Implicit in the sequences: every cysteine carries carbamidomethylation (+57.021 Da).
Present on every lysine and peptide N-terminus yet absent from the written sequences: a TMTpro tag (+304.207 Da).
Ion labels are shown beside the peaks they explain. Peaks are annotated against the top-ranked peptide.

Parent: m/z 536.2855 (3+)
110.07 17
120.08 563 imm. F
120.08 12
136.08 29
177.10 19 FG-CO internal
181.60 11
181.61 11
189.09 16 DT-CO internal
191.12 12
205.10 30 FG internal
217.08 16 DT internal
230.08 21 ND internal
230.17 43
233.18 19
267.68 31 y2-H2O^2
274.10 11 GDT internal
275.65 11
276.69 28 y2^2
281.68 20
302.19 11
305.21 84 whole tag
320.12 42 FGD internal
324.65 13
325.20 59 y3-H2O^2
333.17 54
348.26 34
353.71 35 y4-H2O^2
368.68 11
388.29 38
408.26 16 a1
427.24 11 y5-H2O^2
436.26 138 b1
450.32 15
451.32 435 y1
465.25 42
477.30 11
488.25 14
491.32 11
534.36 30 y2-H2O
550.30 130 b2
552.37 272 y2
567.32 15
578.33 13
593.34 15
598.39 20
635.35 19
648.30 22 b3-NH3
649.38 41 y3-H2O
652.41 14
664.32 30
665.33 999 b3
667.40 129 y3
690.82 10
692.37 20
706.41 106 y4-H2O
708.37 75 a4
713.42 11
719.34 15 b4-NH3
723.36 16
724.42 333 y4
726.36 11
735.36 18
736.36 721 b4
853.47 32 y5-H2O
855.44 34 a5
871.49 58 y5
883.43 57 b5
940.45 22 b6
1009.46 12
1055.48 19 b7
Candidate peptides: {"MNDAFGDTK": "99%"}
Calculated mass: 1605.8318 Da; Precursor mass error: +1.8 ppm; Share of listed intensity explained: 87%; Bond coverage: 8 of 8; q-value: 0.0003; Source protein: Transcription intermediary factor 1-beta (Trim28, Q62318); Organism: Mus musculus; Precursor neutral mass: 1605.835 Da; Residues whose order the peaks leave open: none

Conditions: The sample was obtained from Mus musculus. Sample conditions: multiplex: pooled TMTpro-16plex channels of mixed experimental conditions. For digestion, trypsin was used. Spectra were acquired by HCD fragmentation; the instrument was Orbitrap Eclipse.